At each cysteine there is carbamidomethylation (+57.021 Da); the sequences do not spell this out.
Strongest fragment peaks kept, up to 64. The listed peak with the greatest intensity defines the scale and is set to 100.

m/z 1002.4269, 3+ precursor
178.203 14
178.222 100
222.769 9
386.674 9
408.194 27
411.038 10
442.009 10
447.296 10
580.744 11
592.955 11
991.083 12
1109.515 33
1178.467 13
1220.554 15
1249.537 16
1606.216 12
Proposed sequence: SSGGK(gg)GGSCSQAACSNSAQGSDESLITCK
Confidence: 60%
Lower-ranked matches: another sequence or form, 40%
What each peak is: 1109.515 is y10 | 408.194 is y3 | 1249.537 is b13 | 1220.554 is y11-NH3 | 1178.467 is b12 | 580.744 is b12-H2O 2+

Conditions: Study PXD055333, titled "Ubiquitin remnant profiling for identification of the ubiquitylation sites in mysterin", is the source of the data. Sample species: Homo sapiens. The sample: strain: HEK293T; material: cells; extract: K-ε-GG ubiquitin remnant peptide enrichment. The enzyme used for digestion was trypsin. MS/MS on Orbitrap Fusion Lumos, fragmentation by HCD.